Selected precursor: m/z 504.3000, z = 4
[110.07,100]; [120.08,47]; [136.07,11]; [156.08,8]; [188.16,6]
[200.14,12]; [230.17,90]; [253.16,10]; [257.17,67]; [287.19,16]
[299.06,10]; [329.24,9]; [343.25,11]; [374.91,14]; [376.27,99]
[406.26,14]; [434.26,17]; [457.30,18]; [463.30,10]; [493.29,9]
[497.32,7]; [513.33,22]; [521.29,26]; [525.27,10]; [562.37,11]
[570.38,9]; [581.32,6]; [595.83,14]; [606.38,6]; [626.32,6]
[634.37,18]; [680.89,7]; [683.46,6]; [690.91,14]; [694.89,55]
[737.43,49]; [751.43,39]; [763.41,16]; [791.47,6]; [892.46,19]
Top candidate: [TMT6plex]-GFSLEELRVAGIHK[TMT6plex] [99%]
Modifications: a TMT 6/10/11-plex tag on the N-terminus and a TMT 6/10/11-plex tag on K14
Molecular formula: C86[13C]8H154N22[15N]2O24
Precursor error: -3.4 ppm
Explained intensity: 75%
Cleavages seen: 10 of 13
Precursor neutral mass: 2013.171 Da
Order not shown by the fragments: L7-R8, V9-G11
What each peak is: y1+ (376.27), y2+ (513.33), y2++ (257.17), y8+++ (374.91), y10++ (690.91), b1+ (287.19), b2+ (434.26), b3+ (521.29), b4+ (634.37), b5+ (763.41), b6+ (892.46), b8++ (581.32), b11++ (694.89), b12++ (751.43), a2+ (406.26), a3+ (493.29), a4+ (606.38), Imm-H (110.07), Imm-F (120.08), cleaved tag (230.17)

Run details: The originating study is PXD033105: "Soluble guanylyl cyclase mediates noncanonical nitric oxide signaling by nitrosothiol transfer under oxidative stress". Organisms in this study: Mus musculus and Rattus norvegicus. The proteins were cleaved with trypsin. Instrument: Q Exactive HF.